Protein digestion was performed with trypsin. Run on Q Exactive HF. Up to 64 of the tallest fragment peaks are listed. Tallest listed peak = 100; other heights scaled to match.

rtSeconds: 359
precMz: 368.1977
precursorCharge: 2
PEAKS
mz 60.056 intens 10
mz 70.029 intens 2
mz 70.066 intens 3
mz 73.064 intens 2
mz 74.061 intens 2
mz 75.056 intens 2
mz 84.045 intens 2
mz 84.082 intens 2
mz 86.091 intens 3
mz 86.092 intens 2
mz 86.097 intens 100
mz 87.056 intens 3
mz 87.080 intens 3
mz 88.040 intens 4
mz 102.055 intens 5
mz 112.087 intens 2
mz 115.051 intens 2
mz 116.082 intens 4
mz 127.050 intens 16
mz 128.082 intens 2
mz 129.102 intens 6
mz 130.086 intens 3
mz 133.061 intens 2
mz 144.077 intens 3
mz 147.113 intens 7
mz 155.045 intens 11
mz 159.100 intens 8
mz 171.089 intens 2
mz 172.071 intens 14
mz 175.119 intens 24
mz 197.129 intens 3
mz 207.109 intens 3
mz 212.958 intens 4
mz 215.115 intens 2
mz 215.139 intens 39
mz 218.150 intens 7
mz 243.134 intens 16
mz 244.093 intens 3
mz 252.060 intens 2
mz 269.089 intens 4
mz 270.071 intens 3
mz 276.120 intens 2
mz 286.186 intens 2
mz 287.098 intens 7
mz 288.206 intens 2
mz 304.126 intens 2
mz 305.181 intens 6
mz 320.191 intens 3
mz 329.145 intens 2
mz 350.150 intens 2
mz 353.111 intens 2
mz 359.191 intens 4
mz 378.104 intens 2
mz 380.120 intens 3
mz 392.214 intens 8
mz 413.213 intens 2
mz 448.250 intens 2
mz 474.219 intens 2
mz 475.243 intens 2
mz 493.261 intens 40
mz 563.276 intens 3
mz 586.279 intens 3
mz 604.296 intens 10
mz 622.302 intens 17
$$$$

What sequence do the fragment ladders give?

The precursor ion (m/z 368.1977, charge 2+) has a neutral mass of 734.381 Da.

The y ladder begins at 19.018 (water plus a proton) and is read from the C-terminus:
y1 147.113: +128.095 = K
y2 218.150: +71.037 = A
y3 305.181: +87.031 = S
y4 392.214: +87.033 = S
y5 493.261: +101.047 = T
y6 622.302: +129.041 = E
Delta mass, final y ion to intact peptide (MH+): 113.09 = L/I

The peptide assignment is LETSSAK, for which the calculated mass is 734.381 Da. Telling L from I takes more than these masses.

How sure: almost certain, 99%
Ion assignments: imm(T) at 74.061 | imm(E-H2O) at 84.045 | imm(K-NH3) at 84.082 | imm(L/I) at 86.097 | imm(E) at 102.055 | y1-H2O at 129.102 | y1-NH3 at 130.086 | y1 at 147.113 | a2 at 215.139 | y2 at 218.150 | b2 at 243.134 | internal TSS at 276.120 | y3 at 305.181 | precursor-H2O(2+) at 359.191 | y4 at 392.214 | y5 at 493.261 | y6-H2O at 604.296 | y6 at 622.302